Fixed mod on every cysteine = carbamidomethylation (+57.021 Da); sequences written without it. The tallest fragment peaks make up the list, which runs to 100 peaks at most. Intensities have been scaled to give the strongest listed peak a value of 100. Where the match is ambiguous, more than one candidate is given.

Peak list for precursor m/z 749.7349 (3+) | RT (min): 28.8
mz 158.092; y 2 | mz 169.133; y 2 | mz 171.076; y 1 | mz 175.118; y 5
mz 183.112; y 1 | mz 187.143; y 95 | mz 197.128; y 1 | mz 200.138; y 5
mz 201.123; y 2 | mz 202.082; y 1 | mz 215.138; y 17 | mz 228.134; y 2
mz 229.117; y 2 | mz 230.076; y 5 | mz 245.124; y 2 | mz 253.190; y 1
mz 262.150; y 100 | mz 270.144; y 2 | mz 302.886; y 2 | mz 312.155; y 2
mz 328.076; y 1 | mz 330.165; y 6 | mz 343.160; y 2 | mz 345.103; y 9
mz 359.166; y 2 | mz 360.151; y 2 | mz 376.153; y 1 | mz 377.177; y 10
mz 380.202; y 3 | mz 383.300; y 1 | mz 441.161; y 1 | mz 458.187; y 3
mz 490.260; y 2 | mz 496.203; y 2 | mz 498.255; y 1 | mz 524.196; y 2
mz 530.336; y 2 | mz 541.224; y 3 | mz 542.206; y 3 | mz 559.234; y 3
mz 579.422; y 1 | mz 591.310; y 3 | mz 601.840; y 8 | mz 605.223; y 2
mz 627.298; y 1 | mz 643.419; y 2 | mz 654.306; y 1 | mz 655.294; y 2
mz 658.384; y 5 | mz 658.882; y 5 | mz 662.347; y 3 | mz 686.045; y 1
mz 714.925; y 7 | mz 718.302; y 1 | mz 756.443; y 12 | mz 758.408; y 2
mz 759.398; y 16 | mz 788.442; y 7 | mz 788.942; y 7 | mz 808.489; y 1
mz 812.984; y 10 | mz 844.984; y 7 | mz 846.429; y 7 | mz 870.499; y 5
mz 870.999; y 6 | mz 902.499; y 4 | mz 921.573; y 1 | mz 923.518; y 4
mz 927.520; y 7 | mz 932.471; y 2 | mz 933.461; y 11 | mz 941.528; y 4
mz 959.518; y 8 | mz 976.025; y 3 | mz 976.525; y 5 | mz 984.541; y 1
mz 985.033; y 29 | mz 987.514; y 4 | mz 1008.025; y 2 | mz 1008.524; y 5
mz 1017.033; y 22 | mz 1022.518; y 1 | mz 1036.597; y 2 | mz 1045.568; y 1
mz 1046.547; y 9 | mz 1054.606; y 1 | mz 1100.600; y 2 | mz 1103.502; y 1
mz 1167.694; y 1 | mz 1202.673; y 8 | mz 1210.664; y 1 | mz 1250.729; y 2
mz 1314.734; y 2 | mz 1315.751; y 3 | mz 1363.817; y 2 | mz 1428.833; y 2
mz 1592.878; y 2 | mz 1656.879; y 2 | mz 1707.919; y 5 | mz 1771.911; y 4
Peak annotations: no ion series assigned
Candidate sequences: none found

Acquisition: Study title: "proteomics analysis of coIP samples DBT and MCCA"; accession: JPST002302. The material is from Mus musculus. Sample conditions: treatment: anti-MCCA antibody pull-down. Digestion protease: trypsin. MS2 spectra: HCD, acquired on Q Exactive.